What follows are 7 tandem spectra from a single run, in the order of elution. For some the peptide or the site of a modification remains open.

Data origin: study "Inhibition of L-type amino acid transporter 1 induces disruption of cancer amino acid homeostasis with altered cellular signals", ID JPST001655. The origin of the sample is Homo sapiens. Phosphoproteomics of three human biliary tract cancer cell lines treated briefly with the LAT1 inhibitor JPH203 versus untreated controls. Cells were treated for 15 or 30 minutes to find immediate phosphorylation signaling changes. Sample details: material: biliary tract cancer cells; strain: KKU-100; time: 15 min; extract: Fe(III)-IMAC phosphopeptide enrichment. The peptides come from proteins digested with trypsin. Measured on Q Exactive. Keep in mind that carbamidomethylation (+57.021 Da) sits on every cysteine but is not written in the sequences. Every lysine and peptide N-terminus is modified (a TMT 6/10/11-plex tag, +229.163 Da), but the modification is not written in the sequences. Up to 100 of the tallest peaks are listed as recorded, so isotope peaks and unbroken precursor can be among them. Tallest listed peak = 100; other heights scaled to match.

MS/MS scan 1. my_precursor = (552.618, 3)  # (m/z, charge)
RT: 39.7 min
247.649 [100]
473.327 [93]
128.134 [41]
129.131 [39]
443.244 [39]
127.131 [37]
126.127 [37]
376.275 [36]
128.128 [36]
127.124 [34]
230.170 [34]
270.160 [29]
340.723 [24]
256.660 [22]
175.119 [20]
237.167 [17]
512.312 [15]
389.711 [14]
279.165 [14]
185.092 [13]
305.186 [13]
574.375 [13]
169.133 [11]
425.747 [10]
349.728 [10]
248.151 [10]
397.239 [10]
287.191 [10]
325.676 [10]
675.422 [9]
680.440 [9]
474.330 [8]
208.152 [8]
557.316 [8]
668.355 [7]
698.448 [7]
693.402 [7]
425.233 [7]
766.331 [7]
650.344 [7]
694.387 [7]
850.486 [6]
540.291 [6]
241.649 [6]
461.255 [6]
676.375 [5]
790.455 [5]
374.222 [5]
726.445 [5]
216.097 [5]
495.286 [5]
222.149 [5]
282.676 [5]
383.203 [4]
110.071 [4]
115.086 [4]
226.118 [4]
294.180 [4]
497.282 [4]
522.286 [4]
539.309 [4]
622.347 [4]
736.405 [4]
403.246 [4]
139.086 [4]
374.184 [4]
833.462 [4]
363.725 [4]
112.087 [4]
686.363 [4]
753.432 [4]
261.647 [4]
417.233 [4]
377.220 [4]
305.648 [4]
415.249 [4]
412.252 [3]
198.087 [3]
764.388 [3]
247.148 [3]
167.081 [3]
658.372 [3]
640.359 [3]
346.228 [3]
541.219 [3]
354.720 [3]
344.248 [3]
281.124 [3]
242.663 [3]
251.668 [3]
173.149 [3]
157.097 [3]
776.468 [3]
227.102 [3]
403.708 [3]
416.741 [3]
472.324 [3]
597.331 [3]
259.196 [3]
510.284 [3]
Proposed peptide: GSS(ph)PQNTTTPK (95%)
Modified residues: phosphorylation on S3; Source protein: Inverted formin-2 (INF2, Q27J81); Position in protein: 370-380; Organism: Homo sapiens
Fragment matches:
- 126.127: reporter
- 127.124: reporter
- 127.131: reporter
- 128.128: reporter
- 128.134: reporter
- 129.131: reporter
- 230.170: whole tag
- 237.167: y2²⁺
- 259.196: a1
- 287.191: b1
- 346.228: a2
- 374.222: b2
- 376.275: y1
- 443.244: b3-H3PO4
- 473.327: y2
- 474.330: y2 iso1
- 540.291: b4-H3PO4
- 541.219: b3
- 574.375: y3
- 668.355: b5-H3PO4
- 675.422: y4
- 766.331: b5
- 776.468: y5

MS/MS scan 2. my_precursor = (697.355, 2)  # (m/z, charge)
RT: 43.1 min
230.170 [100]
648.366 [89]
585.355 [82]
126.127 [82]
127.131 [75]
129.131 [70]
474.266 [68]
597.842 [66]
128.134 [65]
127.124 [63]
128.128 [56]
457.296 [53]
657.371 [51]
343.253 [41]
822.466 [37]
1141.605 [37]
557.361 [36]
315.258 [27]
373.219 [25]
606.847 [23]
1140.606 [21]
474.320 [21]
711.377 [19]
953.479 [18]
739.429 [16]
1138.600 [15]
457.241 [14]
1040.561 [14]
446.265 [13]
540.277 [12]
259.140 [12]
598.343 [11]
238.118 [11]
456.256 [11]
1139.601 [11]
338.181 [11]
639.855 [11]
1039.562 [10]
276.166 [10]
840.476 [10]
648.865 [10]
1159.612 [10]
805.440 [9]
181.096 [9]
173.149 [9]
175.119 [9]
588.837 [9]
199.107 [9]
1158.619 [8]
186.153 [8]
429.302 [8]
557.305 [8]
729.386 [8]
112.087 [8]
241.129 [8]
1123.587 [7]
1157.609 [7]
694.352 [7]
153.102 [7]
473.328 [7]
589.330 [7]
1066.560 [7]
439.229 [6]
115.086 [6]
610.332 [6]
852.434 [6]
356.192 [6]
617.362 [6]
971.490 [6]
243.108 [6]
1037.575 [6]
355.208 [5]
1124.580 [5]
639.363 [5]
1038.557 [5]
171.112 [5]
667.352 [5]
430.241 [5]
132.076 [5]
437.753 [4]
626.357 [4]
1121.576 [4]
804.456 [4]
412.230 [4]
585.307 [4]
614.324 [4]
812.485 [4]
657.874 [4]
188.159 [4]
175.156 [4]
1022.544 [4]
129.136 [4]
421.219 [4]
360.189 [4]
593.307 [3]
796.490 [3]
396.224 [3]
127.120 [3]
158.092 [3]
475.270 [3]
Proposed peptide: LNQPGT(ph)PTRT (99%)
Modified residues: phosphorylation on T6; Source protein: Dual specificity mitogen-activated protein kinase kinase 2 (MAP2K2, P36507); Position in protein: 389-398; Organism: Homo sapiens
Fragment matches:
- 112.087: imm R-NH3
- 126.127: reporter
- 127.120: reporter
- 127.124: reporter
- 127.131: reporter
- 128.128: reporter
- 128.134: reporter
- 129.131: reporter
- 129.136: reporter
- 171.112: int. PT-CO
- 181.096: int. PT-H2O
- 199.107: int. PT
- 230.170: whole tag
- 243.108: int. NQ
- 259.140: y2-NH3
- 276.166: y2
- 315.258: a1
- 343.253: b1
- 355.208: int. PTR
- 356.192: y7-H3PO4²⁺
- 360.189: y3-NH3
- 429.302: a2
- 456.256: y4-H2O
- 457.241: y4-NH3
- 457.296: b2
- 474.266: y4
- 475.270: y4 iso1
- 557.305: y5-H3PO4
- 557.361: a3
- 585.355: b3
- 588.837: b9-H3PO4²⁺
- 614.324: y6-H3PO4
- 648.366: precursor-H3PO4²⁺
- 648.865: precursor-H3PO4²⁺ iso1
- 711.377: y7-H3PO4
- 739.429: b5
- 822.466: b6-H3PO4
- 953.479: y9-H3PO4

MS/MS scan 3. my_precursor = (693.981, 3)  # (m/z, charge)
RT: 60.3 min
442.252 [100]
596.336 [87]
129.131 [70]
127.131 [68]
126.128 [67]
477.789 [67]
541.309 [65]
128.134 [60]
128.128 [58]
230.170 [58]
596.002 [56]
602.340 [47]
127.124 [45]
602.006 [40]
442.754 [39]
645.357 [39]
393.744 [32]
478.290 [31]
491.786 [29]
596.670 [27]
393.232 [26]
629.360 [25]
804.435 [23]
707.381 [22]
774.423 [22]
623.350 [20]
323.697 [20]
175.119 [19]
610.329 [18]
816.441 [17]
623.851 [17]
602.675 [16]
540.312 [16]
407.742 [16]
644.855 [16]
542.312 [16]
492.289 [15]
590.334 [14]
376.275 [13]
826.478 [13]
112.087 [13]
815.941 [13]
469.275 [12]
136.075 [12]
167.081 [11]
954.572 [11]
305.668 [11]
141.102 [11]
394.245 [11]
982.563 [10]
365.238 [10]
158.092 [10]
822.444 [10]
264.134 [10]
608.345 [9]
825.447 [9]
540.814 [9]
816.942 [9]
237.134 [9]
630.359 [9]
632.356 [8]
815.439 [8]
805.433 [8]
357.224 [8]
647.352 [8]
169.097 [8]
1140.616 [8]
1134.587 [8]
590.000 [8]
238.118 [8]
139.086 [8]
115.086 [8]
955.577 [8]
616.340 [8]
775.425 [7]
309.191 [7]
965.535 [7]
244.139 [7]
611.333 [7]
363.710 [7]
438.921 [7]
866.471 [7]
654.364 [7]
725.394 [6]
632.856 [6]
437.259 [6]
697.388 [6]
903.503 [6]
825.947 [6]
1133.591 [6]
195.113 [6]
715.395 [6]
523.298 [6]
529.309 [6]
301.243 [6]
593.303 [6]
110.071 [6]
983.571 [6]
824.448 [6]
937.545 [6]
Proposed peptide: YPRPAS(ph)VPPS(ph)PSLS(ph)R (85%) / YPRPAS(ph)VPPS(ph)PS(ph)LSR (10%)
These differ only in where the modification sits.
Modified residues: phosphorylation on S6, phosphorylation on S10 and phosphorylation on S14; Source protein: Glycogen [starch] synthase, muscle (GYS1, P13807); Position in protein: 636-650; Organism: Homo sapiens
Fragment matches, assuming the first:
- 112.087: imm R-NH3
- 126.128: reporter
- 127.124: reporter
- 127.131: reporter
- 128.128: reporter
- 128.134: reporter
- 129.131: reporter
- 136.075: imm Y
- 158.092: y1-NH3
- 175.119: y1
- 230.170: whole tag
- 244.139: y2-H3PO4
- 323.697: b3²⁺
- 357.224: y3-H3PO4
- 363.710: b4-NH3²⁺
- 365.238: a1
- 393.232: b1
- 407.742: b5²⁺
- 442.252: b6-H3PO4²⁺
- 442.754: b6-H3PO4²⁺ iso1
- 491.786: b7-H3PO4²⁺
- 492.289: b7-H3PO4²⁺ iso1
- 540.312: b8-H3PO4²⁺
- 540.814: b8-H3PO4²⁺ iso1
- 541.309: y5-H3PO4
- 542.312: y5-H3PO4 iso1
- 629.360: b3-NH3
- 630.359: b3-NH3 iso1
- 982.563: b7-H3PO4
- 983.571: b7-H3PO4 iso1

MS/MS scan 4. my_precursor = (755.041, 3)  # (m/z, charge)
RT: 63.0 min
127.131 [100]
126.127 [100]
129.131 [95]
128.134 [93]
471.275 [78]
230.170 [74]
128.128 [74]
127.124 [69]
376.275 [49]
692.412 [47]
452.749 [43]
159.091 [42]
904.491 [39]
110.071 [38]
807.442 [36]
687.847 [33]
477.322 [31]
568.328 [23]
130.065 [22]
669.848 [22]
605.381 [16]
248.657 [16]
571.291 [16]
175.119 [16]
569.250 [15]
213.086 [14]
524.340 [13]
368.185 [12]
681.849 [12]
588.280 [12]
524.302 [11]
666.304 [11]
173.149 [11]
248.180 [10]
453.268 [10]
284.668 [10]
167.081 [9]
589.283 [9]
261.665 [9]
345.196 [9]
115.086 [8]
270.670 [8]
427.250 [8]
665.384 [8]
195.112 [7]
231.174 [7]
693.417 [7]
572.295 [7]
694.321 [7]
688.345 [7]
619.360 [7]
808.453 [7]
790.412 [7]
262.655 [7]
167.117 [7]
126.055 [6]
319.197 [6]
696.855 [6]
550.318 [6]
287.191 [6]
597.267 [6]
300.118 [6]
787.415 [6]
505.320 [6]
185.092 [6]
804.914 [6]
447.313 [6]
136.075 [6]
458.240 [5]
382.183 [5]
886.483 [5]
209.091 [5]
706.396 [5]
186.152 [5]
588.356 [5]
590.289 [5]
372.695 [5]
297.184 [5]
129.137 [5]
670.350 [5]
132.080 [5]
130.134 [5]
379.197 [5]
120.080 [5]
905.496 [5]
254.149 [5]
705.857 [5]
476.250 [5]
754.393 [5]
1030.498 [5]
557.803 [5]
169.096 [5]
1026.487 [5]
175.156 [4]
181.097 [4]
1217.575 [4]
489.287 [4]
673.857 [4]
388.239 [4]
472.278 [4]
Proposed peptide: GTT(ph)PPPPSWEPN(deam)SQTK (90%)
Modified residues: phosphorylation on T3 and deamidation on N12; Source protein: Serine/threonine-protein kinase LATS1 (LATS1, O95835); Position in protein: 260-275; Organism: Homo sapiens
Fragment matches:
- 126.127: reporter
- 127.124: reporter
- 127.131: reporter
- 128.128: reporter
- 128.134: reporter
- 129.131: reporter
- 129.137: reporter
- 130.134: reporter
- 159.091: imm W
- 167.081: int. PS-H2O
- 167.117: int. PP-CO
- 185.092: int. PS
- 195.112: int. PP
- 213.086: int. PN(deam)
- 230.170: whole tag
- 231.174: whole tag iso1
- 287.191: b1
- 300.118: int. PN(deam)S
- 376.275: y1
- 379.197: int. PPPS
- 388.239: b2
- 452.749: y6²⁺
- 471.275: b3-H3PO4
- 472.278: b3-H3PO4 iso1
- 476.250: int. PPPPS
- 477.322: y2
- 568.328: b4-H3PO4
- 569.250: b3
- 588.356: y3-NH3
- 597.267: int. PPSWE
- 605.381: y3
- 665.384: b5-H3PO4
- 666.304: b4
- 692.412: y4
- 693.417: y4 iso1
- 694.321: int. PPPSWE
- 790.412: y5-NH3
- 807.442: y5
- 808.453: y5 iso1
- 886.483: y6-H2O
- 904.491: y6
- 905.496: y6 iso1
- 1026.487: b8-H2O

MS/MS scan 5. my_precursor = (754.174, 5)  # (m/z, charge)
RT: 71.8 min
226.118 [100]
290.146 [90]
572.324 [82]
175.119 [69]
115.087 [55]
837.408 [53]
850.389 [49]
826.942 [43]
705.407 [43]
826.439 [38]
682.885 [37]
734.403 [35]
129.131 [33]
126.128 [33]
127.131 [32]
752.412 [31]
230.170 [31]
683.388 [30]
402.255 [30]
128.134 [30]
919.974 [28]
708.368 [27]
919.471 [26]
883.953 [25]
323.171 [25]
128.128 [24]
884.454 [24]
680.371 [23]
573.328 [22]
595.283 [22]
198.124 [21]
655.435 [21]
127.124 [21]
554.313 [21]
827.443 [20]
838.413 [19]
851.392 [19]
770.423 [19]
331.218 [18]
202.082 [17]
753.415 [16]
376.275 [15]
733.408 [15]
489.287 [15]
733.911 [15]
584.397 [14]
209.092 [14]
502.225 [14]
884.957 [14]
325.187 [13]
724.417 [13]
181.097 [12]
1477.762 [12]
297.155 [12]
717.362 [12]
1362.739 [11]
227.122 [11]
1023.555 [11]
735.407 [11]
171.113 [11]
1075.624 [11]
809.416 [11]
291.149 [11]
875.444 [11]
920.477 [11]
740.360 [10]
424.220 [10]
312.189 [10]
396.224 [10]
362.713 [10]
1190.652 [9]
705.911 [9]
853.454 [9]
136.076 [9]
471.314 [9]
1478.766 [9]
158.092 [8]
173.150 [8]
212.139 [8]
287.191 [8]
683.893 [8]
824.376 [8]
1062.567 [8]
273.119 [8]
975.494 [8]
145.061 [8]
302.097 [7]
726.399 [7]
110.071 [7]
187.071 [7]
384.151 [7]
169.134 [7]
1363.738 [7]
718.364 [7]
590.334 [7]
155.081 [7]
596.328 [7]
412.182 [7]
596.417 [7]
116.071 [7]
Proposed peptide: TASTPTPPQT(ph)GGGLEPQAN(deam)GETPQVAVIVRPDDR (80%) / TAST(ph)PTPPQTGGGLEPQANGETPQVAVIVRPDDR picked at isotope +1 (5%)
Source protein: Eukaryotic translation initiation factor 4 gamma 1 (EIF4G1, Q04637); Position in protein: 202-235; Organism: Homo sapiens
Fragment matches, assuming the first:
- 126.128: reporter
- 127.124: reporter
- 127.131: reporter
- 128.128: reporter
- 128.134: reporter
- 129.131: reporter
- 158.092: y1-NH3
- 175.119: y1
- 230.170: whole tag
- 273.119: y2-NH3
- 290.146: y2
- 291.149: y2 iso1
- 297.155: int. PQA
- 302.097: int. N(deam)GE
- 323.171: int. PPQ
- 325.187: int. PQV
- 331.218: b1
- 396.224: int. PQVA
- 402.255: b2
- 412.182: int. PQAN(deam)
- 424.220: int. TPPQ
- 489.287: b3
- 502.225: y4
- 572.324: b4-H2O
- 573.328: b4-H2O iso1
- 590.334: b4
- 682.885: y12²⁺
- 683.388: y12²⁺ iso1
- 683.893: y12²⁺ iso2
- 733.408: y13²⁺
- 733.911: y13²⁺ iso1
- 770.423: b6-H2O
- 826.439: y15²⁺
- 826.942: y15²⁺ iso1
- 827.443: y15²⁺ iso2
- 853.454: y7-NH3
- 875.444: y16-NH3²⁺
- 883.953: y16²⁺
- 884.454: y16²⁺ iso1
- 884.957: y16²⁺ iso2
- 919.471: y17²⁺
- 919.974: y17²⁺ iso1
- 920.477: y17²⁺ iso2
- 1023.555: y9-NH3

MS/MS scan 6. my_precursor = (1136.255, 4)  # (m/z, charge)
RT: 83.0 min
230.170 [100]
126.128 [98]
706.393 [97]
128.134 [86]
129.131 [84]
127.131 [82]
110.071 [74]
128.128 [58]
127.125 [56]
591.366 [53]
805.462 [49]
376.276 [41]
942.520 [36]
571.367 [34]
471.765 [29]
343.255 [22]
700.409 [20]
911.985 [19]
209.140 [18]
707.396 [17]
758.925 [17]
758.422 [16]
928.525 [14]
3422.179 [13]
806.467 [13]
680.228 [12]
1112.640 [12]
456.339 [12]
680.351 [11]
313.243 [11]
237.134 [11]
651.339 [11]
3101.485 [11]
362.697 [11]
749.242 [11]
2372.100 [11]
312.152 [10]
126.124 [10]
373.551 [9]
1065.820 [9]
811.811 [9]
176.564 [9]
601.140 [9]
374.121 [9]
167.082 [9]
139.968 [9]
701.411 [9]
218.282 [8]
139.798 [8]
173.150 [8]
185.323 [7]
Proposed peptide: ILDELDKDDS(ph)THESLS(ph)QES(ph)ESEEDGIHVDSQK (5%) / ILDELDKDDS(ph)THESLS(ph)QESES(ph)EEDGIHVDSQK (5%) / ILDELDKDDS(ph)THESLSQES(ph)ES(ph)EEDGIHVDSQK (5%) / ILDELDKDDS(ph)THES(ph)LSQES(ph)ESEEDGIHVDSQK (5%)
These differ only in where the modification sits.
Fragment matches, assuming the first:
- 110.071: imm H
- 126.124: reporter
- 126.128: reporter
- 127.125: reporter
- 127.131: reporter
- 128.128: reporter
- 128.134: reporter
- 129.131: reporter
- 209.140: int. HV-CO
- 230.170: whole tag
- 237.134: int. HV
- 343.255: b1
- 374.121: int. EED
- 376.276: y1
- 456.339: b2
- 471.765: y6²⁺
- 571.367: b3
- 591.366: y3
- 700.409: b4
- 701.411: b4 iso1
- 706.393: y4
- 707.396: y4 iso1
- 758.422: b9²⁺
- 758.925: b9²⁺ iso1
- 805.462: y5
- 806.467: y5 iso1
- 911.985: b12-H3PO4²⁺
- 928.525: b6
- 942.520: y6

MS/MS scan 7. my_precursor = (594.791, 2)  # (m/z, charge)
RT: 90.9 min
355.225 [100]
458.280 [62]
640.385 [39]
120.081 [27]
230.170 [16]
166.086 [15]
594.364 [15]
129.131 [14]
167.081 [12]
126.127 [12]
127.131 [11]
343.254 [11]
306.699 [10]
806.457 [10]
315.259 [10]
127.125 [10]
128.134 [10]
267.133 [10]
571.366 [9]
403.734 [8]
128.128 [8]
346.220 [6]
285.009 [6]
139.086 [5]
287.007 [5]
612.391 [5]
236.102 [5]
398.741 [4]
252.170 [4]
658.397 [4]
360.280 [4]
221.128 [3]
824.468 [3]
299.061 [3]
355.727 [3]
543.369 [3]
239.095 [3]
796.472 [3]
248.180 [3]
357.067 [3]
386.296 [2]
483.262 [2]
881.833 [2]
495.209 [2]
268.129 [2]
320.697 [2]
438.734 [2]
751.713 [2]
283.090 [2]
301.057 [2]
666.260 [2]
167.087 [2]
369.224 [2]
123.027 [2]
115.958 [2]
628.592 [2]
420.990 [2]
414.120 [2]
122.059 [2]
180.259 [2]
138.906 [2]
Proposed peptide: IDIS(ph)PSTF (95%) / IDISPS(ph)TF (5%)
These differ only in where the modification sits.
Modified residues: phosphorylation on S4; Source protein: Thyroid hormone receptor-associated protein 3 (THRAP3, Q9Y2W1); Position in protein: 679-686; Organism: Homo sapiens
Fragment matches, assuming the first:
- 120.081: imm F
- 126.127: reporter
- 127.125: reporter
- 127.131: reporter
- 128.128: reporter
- 128.134: reporter
- 129.131: reporter
- 166.086: y1
- 167.087: y1 iso1
- 230.170: whole tag
- 267.133: y2
- 315.259: a1
- 343.254: b1
- 458.280: b2
- 543.369: a3
- 571.366: b3
- 640.385: b4-H3PO4
- 824.468: b6-H3PO4